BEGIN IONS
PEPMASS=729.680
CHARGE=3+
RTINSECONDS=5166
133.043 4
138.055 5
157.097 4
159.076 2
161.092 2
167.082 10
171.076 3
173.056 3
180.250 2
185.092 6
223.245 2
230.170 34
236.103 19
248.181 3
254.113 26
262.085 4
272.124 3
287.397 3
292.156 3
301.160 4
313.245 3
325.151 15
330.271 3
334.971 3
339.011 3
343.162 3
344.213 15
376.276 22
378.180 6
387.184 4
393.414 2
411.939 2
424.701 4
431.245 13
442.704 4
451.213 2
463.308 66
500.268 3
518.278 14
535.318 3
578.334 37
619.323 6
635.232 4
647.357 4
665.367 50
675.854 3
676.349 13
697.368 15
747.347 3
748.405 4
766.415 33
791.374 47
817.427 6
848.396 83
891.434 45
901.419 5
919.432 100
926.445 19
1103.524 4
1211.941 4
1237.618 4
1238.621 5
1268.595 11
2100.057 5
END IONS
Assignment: [+229.1629]-NSSTGDGAPSSAC[+57.0215]TSDSK[+229.1629] (confidence 99%)
Monoisotopic mass: 2186.0163 Da
Share of listed intensity explained: 83%
Cleavages seen: 15 of 17
Species: Homo sapiens
Measured neutral mass: 2186.018 Da
Fragment assignments: 919.432: b8, 848.396: b7, 463.308: y2, 665.367: y4, 791.374: b6, 891.434: a8, 578.334: y3, 230.170: cleaved tag, 766.415: y5, 254.113: internal PSS-18, 376.276: y1, 926.445: y6, 344.213: b1, 518.278: b3, 431.245: b2, 676.349: b5, 1268.595: y10, 167.082: internal PS-18, 619.323: b4, 185.092: internal PS, 901.419: b8-18, 157.097: internal PS-28, 133.043: immonium C(cam), 262.085: internal C[+57.0215]T, 748.405: y5-18, 647.357: y4-18, 1103.524: b10, 747.347: y13-18^2+, 500.268: b3-18, 343.162: internal APSS, 272.124: internal PSS, 173.056: internal GD, 159.076: internal TG

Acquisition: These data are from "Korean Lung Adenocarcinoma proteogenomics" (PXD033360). This sample is of Homo sapiens origin. Sample details: material: lung tissue; clinical group: never-smoker lung adenocarcinoma without EGFR or ALK alteration; extract: tryptic peptides, high-pH reversed-phase fraction, global proteome; fraction: 16. For digestion, trypsin was used. Peptides were fragmented with HCD and the spectra were recorded on Q Exactive.